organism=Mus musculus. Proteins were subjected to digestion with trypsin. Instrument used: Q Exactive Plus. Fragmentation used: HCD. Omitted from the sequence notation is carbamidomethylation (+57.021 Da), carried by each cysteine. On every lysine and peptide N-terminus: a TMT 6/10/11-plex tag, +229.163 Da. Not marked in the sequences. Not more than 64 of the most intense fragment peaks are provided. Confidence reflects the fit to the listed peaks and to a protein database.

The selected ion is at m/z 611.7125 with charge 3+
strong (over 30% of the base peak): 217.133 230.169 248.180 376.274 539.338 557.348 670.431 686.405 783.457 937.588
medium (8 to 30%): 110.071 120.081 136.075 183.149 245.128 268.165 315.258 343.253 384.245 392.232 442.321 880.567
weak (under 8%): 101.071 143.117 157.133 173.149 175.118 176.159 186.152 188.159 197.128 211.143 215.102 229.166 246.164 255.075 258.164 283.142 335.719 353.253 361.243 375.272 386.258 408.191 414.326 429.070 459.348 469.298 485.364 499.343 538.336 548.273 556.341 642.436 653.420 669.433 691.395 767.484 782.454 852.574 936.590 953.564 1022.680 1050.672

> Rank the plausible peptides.
LVDLPLGLPFYK, 99%

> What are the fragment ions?
y1	376.274
y2	539.338
y3	686.405
y4	783.457
y4^2+	392.232
y6	953.564
b1	343.253
b2	442.321
b3	557.348
b4	670.431
b5	767.484
b6	880.567
b7	937.588
b8	1050.672
a1	315.258
a2	414.326
a4	642.436
a6	852.574
a8	1022.680
internal LP-CO	183.149
internal LP	211.143
internal VD	215.102
internal PF-CO	217.133
internal PF	245.128
internal PLG	268.165
internal PFY	408.191
imm(F)	120.081
imm(Y)	136.075
cleaved tag	230.169

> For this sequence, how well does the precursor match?
Computed m/z 611.7145, giving -3.3 ppm error.

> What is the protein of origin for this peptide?
E3 ubiquitin-protein ligase TRIP12 (Trip12, G5E870), residues 1746 to 1757.

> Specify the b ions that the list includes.
b1, b2, b3, b4, b5, b6, b7 and b8.

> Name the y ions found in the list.
y1, y2, y3, y4 and y6.